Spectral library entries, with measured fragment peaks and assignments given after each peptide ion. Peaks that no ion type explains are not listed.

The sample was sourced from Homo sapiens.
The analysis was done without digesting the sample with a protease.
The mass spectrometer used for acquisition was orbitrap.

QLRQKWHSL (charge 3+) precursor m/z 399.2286
84.045 29 imm. Q-NH3
84.082 33 imm. K-NH3
86.097 100 imm. L/I
101.072 13 a1
110.072 59 imm. H
132.102 32 y1
159.092 11 imm. W
201.124 8 y2-H2O
219.134 32 y2
225.098 10 internal HS
324.147 23 internal WH
338.182 7 y3-H2O
356.193 10 y3
381.225 15 b3-NH3
393.555 8 precursor-NH3+++
509.282 14 b4-NH3
526.313 7 b4
637.381 11 b5-NH3
823.462 8 b6-NH3
960.516 49 b7-NH3
977.537 11 b7
1046.564 9 b8-H2O
Estimated probability: 0.99

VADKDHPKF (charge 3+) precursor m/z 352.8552
84.082 64 imm. K-NH3
88.040 12 imm. D
110.072 38 imm. H
120.081 100 imm. F
143.118 47 a2
166.087 31 y1
171.113 14 b2
294.181 25 y2
381.186 12 internal KDH
391.235 73 y3
430.194 13 internal ADKD
479.243 18 y8++
496.214 20 internal DKDH
528.295 10 y4
643.321 14 y5
771.413 13 y6
1056.549 63 precursor
Estimated probability: 0.99

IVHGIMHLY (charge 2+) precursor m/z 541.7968
86.097 100 imm. L/I
104.053 5 imm. M
110.072 68 imm. H
136.076 29 imm. Y
182.082 24 y1
185.165 25 a2
195.088 4 internal HG
213.160 5 b2
237.135 4 internal VH
251.150 6 internal HL
269.107 4 internal MH
295.166 12 y2
308.173 4 internal HGI
332.208 4 b3-H2O
350.219 12 b3
382.192 4 internal IMH
407.240 3 b4
432.226 8 y3
439.213 21 internal HGIM
520.328 8 b5
651.364 18 b6
733.370 14 y6
760.431 12 a7
788.424 26 b7
870.427 36 y7
Estimated probability: 0.99